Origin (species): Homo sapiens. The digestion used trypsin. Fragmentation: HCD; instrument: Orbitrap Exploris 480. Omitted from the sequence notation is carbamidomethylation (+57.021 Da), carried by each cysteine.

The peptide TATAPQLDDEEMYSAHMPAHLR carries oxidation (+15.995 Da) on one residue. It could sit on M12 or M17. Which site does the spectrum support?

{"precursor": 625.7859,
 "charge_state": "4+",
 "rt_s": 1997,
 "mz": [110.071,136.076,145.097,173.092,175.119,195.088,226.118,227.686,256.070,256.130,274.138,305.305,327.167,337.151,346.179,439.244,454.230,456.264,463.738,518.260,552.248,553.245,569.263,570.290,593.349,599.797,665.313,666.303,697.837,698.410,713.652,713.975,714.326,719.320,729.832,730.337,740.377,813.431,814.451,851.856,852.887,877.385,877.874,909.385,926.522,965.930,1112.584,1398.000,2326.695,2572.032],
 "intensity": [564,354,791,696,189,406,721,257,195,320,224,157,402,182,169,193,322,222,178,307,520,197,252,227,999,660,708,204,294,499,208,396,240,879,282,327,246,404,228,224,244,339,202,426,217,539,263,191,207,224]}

The site is M17, that is, TATAPQLDDEEMYSAHM(ox)PAHLR. The ion evidence from y(9)²⁺ at 518.260, y(10)²⁺ at 599.797 and y(6) at 740.377 matches a modified M17 and not a modification on M12.

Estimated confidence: good, 95%
Interpreted peaks:
- imm(H), 110.07
- imm(Y), 136.08
- a(2), 145.10
- b(2), 173.09
- y(1), 175.12
- PQ internal, 226.12
- b(3)-H2O, 256.13
- b(3), 274.14
- b(4)-H2O, 327.17
- PQLD internal, 454.23
- y(9)²⁺, 518.26
- b(6), 570.29
- y(5), 593.35
- y(10)²⁺, 599.80
- y(11)²⁺, 665.31
- y(12)-CH4SO²⁺, 697.84
- y(18)³⁺, 719.32
- y(12)²⁺, 729.83
- y(12)²⁺ 13C, 730.34
- y(6), 740.38
- y(14)²⁺, 851.86
- y(15)-CH4SO²⁺, 877.39
- y(15)²⁺, 909.39
- y(16)²⁺, 965.93